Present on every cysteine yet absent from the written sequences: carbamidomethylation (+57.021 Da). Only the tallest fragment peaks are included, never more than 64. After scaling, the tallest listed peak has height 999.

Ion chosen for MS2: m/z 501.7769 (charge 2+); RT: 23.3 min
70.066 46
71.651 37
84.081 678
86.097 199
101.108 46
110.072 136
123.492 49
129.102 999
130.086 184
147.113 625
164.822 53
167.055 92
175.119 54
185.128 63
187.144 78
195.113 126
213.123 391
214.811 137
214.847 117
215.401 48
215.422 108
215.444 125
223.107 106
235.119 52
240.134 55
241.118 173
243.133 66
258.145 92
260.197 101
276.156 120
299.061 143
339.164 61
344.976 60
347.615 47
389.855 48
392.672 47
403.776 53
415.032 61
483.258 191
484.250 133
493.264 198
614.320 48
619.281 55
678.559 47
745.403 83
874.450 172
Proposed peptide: KEENLLEK (98%)
Precursor error: -0.1 ppm
Share of listed intensity explained: 56%
Bonds covered: 5 of 7
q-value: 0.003
Protein: Uncharacterized protein YGR130C (YGR130C, P53278)
Protein positions: 682-689
Protein's organism: Saccharomyces cerevisiae
Precursor neutral mass: 1001.539 Da
Stretches of unproven order: E3-L5
Interpreted peaks: y1 at 147.113, y2 at 276.156, y6 at 745.403, y7 at 874.450, b2 at 258.145, b5 at 614.320, y1-H2O at 129.102, y1-NH3 at 130.086, b2-H2O at 240.134, b2-NH3 at 241.118, a1 at 101.108, prec-NH3^2 at 493.264, K-NH3 immonium at 84.081, L/I immonium at 86.097

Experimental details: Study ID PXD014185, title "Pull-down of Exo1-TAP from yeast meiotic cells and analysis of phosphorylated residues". This one is from Saccharomyces cerevisiae. The sample: strain: VBD2070; material: meiotic cells; genotype: ndt80 deletion, Exo1-TAP, inducible CDC5; treatment: CDC5 induction; time: 8 h 15 min in meiosis (1 h 15 min after CDC5 induction); medium: sporulation medium; extract: Exo1-TAP pull-down, excised gel band. Proteins were subjected to digestion with trypsin. Run on Q Exactive HF-X, fragmented with HCD.